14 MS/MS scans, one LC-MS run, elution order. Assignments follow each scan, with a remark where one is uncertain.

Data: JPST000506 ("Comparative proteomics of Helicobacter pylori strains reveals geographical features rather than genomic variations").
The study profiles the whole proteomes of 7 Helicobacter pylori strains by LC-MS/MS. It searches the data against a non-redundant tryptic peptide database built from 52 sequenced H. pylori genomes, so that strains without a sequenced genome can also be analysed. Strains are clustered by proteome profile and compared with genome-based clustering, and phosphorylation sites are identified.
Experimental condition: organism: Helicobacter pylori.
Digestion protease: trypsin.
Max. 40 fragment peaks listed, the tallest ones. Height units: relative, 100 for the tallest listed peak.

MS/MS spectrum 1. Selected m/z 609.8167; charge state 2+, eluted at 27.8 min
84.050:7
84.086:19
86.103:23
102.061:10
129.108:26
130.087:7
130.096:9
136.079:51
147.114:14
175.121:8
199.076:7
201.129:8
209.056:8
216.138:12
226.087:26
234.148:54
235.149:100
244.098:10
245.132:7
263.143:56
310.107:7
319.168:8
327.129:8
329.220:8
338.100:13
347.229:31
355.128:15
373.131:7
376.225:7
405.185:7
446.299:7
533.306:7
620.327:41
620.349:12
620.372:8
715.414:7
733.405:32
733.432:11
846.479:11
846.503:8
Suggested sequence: ENELISTLGSR
How sure: firm, 99%
Bonds covered: 7 of 10
Peaks accounted for: 175.121 y1+, 319.168 y3+, 533.306 y5+, 620.327 y6+, 733.432 y7+, 846.503 y8+, 244.098 b2+, 373.131 b3+, 245.132 y2-NH3+, 715.414 y7-H2O+, 226.087 b2-H2O+, 355.128 b3-H2O+

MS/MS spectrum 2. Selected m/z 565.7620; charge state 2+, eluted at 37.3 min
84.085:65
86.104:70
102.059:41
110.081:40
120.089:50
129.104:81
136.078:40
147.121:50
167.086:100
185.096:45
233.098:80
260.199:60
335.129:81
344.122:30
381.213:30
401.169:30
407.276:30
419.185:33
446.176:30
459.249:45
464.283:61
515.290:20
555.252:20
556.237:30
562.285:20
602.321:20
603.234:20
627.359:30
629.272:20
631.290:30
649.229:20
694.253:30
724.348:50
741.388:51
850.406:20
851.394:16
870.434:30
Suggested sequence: EMENYGFLK
How sure: firm, 99%
Bonds covered: 6 of 8
Taxon: Helicobacter pylori
Peaks accounted for: 260.199 y2+, 407.276 y3+, 464.283 y4+, 627.359 y5+, 741.388 y6+, 870.434 y7+, 129.104 y1-H2O+, 724.348 y6-NH3+, 649.229 b5-H2O+, 233.098 a2+, 136.078 imm. Y

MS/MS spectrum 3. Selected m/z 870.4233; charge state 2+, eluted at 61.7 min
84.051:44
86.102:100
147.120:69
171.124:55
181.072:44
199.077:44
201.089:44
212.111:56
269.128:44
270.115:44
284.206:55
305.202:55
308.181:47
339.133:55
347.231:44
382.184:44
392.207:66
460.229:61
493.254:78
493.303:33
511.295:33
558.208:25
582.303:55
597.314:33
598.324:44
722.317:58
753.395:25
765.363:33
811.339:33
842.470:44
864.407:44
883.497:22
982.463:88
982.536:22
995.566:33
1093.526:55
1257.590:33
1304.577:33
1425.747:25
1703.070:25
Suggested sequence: GLLAQM[Oxidation]QLFNDTSSAK
How sure: good, 90%
Bonds covered: 4 of 15
Peaks accounted for: 392.207 y4+, 493.254 y5+, 722.317 y7+, 982.463 y9+

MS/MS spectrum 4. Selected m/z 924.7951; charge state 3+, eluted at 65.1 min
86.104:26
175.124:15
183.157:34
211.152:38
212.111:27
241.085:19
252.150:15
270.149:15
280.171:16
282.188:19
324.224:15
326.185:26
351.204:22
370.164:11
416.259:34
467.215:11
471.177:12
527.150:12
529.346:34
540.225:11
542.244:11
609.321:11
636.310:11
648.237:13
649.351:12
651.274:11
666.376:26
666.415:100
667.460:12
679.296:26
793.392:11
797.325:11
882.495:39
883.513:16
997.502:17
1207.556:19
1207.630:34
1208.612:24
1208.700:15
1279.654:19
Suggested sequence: ASAPLIAQQEENQNAPIDTDHLIQR
How sure: good, 90%
Bonds covered: 7 of 24
Taxon: Helicobacter pylori
Peaks accounted for: 175.124 y1+, 416.259 y3+, 529.346 y4+, 666.415 y5+, 882.495 y7+, 997.502 y8+, 1207.630 y10+, 212.111 b3-H2O+, 324.224 int PLI, 542.244 int PIDTD, 679.296 int PIDTDH, 883.513 y7+ isotope

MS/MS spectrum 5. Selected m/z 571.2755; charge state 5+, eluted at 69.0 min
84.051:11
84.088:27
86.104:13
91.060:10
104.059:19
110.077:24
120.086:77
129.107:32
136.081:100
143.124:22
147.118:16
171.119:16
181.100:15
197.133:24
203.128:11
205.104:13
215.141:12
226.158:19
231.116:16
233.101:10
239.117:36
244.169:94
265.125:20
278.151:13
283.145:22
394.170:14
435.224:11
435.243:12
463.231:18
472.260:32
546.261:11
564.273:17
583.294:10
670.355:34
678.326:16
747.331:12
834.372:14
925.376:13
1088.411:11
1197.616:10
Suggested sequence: EITHTNSC[Carbamidomethyl]YFTMVAVENGKPTPMPK
How sure: tentative, 60%
Peaks accounted for: 147.118 y1+, 244.169 y2+, 472.260 y4+, 670.355 y6+, 1197.616 y11+, 226.158 y2-H2O+, 278.151 y5-H2O++, 463.231 b4-H2O+, 564.273 b5-H2O+, 678.326 b6-H2O+, 925.376 b8-H2O+, 1088.411 b9-H2O+, 215.141 a2+

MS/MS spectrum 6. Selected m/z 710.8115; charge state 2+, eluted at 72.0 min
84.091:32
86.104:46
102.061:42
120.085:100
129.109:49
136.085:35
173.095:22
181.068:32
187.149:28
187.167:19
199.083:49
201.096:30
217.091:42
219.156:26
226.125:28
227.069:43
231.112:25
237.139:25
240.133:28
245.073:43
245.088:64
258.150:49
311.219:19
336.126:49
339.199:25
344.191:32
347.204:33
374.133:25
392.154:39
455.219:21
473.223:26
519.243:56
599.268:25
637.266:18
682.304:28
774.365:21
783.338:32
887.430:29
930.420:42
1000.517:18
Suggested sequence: EDFVFTYGDAEK
How sure: firm, 99%
Bonds covered: 7 of 11
Peaks accounted for: 347.204 y3+, 519.243 y5+, 682.304 y6+, 783.338 y7+, 930.420 y8+, 245.073 b2+, 392.154 b3+, 258.150 y2-H2O+, 637.266 y11-H2O++, 227.069 b2-H2O+, 374.133 b3-H2O+

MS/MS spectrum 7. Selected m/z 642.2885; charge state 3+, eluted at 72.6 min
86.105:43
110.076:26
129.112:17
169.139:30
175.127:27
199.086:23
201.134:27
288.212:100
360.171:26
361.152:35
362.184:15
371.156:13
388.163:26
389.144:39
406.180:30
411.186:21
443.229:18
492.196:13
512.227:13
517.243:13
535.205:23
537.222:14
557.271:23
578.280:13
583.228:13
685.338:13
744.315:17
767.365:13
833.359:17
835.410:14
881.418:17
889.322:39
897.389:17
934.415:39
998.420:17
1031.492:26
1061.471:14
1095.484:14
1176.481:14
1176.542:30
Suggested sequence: QGGYMPVPPTDTM[Oxidation]MDIR
How sure: fair, 65%
Other possibilities: QGGYMPVPPTDTMM[Oxidation]DIR (speculative, 25%)
Taxon: Helicobacter pylori
Peaks accounted for (first sequence): 175.127 y1+, 288.212 y2+, 897.389 y7+, 998.420 y8+, 1095.484 y9+, 406.180 b4+, 537.222 b5+, 517.243 y4-NH3+, 1031.492 y9-CH4SO+, 833.359 y14-NH3++, 388.163 b4-H2O+, 389.144 b4-NH3+, 411.186 int PPTD, 129.112 imm. R

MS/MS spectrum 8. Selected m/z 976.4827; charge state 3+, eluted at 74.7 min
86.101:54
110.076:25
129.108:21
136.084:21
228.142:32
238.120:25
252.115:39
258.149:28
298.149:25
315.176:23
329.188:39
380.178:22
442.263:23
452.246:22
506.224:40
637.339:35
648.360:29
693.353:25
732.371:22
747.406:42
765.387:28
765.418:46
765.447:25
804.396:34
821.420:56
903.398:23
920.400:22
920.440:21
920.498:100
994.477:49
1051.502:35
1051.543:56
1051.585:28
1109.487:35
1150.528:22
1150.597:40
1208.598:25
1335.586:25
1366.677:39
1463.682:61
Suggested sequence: SGLALNHQVMVLNSPGTVDNDYRGEIK
How sure: firm, 99%
Bonds covered: 14 of 26
Taxon: Helicobacter pylori
Peaks accounted for: 765.418 y6+, 994.477 y8+, 1109.487 y9+, 1208.598 y10+, 1366.677 y12+, 1463.682 y13+, 732.371 y13++, 258.149 b3+, 329.188 b4+, 442.263 b5+, 693.353 b7+, 821.420 b8+, 920.498 b9+, 1051.543 b10+, 1150.597 b11+, 747.406 y6-H2O+, 804.396 b8-NH3+, 452.246 b9-NH3++

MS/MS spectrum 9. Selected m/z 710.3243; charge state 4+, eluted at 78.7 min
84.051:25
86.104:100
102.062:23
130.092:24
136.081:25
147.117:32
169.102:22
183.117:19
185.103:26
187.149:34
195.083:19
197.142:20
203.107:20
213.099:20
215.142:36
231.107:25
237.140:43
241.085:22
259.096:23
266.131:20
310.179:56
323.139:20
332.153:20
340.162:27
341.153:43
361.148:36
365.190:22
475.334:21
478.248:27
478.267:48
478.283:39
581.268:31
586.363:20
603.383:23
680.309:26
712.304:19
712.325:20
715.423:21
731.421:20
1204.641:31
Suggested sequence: VHQSEMENYNIGQASIEEVSDPAYK
How sure: good, 90%
Bonds covered: 8 of 24
Taxon: Helicobacter pylori
Peaks accounted for: 147.117 y1+, 310.179 y2+, 478.267 y4+, 680.309 y6+, 237.140 b2+, 365.190 b3+, 581.268 b5+, 712.304 b6+, 332.153 y6-NH3++

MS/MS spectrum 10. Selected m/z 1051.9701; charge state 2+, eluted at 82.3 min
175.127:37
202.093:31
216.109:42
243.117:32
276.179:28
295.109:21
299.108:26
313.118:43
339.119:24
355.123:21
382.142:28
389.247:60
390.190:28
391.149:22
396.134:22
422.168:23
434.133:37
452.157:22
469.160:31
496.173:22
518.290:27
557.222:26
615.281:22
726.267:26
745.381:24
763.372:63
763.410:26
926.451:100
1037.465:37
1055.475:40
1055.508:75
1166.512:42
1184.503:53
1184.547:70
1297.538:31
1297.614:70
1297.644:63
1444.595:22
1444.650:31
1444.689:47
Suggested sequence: TNNSNQFLEEYSGTELTR
How sure: good, 90%
Bonds covered: 8 of 17
Taxon: Helicobacter pylori
Peaks accounted for: 389.247 y3+, 518.290 y4+, 763.410 y7+, 926.451 y8+, 1055.508 y9+, 1184.547 y10+, 1297.614 y11+, 1444.689 y12+, 745.381 y7-H2O+, 1037.465 y9-H2O+, 1166.512 y10-H2O+, 313.118 b3-NH3+

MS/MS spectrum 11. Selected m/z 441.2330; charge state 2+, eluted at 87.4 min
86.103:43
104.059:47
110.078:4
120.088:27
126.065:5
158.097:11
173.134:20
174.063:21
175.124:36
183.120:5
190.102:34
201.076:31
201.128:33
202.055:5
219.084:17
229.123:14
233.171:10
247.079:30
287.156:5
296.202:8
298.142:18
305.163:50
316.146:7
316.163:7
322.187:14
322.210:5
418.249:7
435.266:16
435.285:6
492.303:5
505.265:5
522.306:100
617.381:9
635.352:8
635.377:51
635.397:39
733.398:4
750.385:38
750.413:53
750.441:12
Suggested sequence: MDISIFR
How sure: firm, 99%
Bonds covered: 6 of 6
Peaks accounted for: 175.124 y1+, 322.187 y2+, 435.266 y3+, 522.306 y4+, 635.397 y5+, 750.413 y6+, 247.079 b2+, 158.097 y1-NH3+, 305.163 y2-NH3+, 418.249 y3-NH3+, 505.265 y4-NH3+, 617.381 y5-H2O+, 733.398 y6-NH3+, 219.084 a2+, 201.128 int IS, 229.123 int DI, 298.142 int DIS-H2O, 316.146 int DIS

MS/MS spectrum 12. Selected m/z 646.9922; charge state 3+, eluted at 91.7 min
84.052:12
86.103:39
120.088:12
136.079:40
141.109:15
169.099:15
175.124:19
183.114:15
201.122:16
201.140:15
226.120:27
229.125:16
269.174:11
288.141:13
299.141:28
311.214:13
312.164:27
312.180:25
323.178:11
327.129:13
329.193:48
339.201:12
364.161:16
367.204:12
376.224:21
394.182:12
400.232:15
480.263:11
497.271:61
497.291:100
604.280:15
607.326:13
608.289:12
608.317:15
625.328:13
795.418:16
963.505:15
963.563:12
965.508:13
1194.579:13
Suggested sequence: YYFTGIGSSPAGLQPAPGR
How sure: firm, 99%
Bonds covered: 9 of 18
Peaks accounted for: 175.124 y1+, 329.193 y3+, 400.232 y4+, 497.291 y5+, 625.328 y6+, 795.418 y8+, 963.563 y10+, 1194.579 y13+, 327.129 b2+, 312.164 y3-NH3+, 480.263 y5-NH3+, 608.317 y6-NH3+, 136.079 a1+, 299.141 a2+, 169.099 int PA, 226.120 int QP, 339.201 int LQP

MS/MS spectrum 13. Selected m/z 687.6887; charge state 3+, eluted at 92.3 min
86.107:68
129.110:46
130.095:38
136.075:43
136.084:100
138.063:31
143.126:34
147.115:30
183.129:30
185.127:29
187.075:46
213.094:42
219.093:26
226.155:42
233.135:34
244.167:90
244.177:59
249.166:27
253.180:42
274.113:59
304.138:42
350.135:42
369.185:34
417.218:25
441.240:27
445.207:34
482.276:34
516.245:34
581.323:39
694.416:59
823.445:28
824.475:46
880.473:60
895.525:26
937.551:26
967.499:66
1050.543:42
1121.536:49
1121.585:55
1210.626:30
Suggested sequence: EGYLAVAM[Oxidation]SGEIVLRPDPK
How sure: good, 90%
Bonds covered: 6 of 18
Taxon: Helicobacter pylori
Peaks accounted for: 147.115 y1+, 244.167 y2+, 824.475 y7+, 937.551 y8+, 187.075 b2+, 350.135 b3+, 226.155 y2-H2O+, 445.207 b4-H2O+, 516.245 b5-H2O+, 369.185 int RPD, 482.276 int LRPD, 136.075 imm. Y

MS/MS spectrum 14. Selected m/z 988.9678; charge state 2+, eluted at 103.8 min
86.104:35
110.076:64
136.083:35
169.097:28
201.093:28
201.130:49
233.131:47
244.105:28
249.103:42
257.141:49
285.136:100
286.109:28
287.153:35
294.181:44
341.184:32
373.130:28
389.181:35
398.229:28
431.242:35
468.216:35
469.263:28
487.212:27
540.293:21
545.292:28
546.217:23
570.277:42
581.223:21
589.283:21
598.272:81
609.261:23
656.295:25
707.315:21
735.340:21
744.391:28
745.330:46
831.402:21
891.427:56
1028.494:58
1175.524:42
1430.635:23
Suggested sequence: ISSDTNALFHFANQHFK
How sure: good, 90%
Bonds covered: 6 of 16
Taxon: Helicobacter pylori
Peaks accounted for: 294.181 y2+, 431.242 y3+, 744.391 y6+, 891.427 y7+, 1028.494 y8+, 201.130 b2+, 656.295 y5-NH3+, 469.263 int ALFH, 545.292 int LFHF